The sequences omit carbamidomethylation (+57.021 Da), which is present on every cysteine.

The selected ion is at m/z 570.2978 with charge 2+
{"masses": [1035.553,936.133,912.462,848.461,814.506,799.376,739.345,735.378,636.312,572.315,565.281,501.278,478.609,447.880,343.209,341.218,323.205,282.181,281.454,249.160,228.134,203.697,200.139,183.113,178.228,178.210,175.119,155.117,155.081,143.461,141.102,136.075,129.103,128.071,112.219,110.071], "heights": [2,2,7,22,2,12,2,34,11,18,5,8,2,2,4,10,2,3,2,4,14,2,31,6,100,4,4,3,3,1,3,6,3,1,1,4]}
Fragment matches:
y7-CH4SO: 735.378
a2: 200.139
y8-CH4SO: 848.461
y6-CH4SO: 572.315
b2: 228.134
y7: 799.376
y6: 636.312
b3: 341.218
y5-CH4SO: 501.278
y8: 912.462
imm(Y): 136.075
y5: 565.281
y1: 175.119
b3-H2O: 323.205
Best match: NLLYAGVM(+15.99)SR
Est. probability: 99%
PTMs: oxidation on M8
Chemical formula: C49H82N14O15S
Mass error: +0.5 ppm
Explained intensity: 54%
Bonds covered: 5 of 9
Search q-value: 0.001
Observed mass: 1138.581 Da
Specificity: one end was not made by the enzyme
Order not shown by the fragments: N1-L2, G6-S9

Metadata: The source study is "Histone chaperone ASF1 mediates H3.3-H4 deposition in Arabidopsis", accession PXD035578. Taxonomy: Arabidopsis thaliana. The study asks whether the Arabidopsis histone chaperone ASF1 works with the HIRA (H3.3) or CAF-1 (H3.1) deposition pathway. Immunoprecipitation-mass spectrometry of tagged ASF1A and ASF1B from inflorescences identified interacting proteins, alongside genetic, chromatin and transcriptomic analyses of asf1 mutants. Recorded for this sample: strain: Col-0; method: IP-MS, 140 min gradient, Orbitrap. Digestion was done with trypsin. Fragment ions were generated by HCD.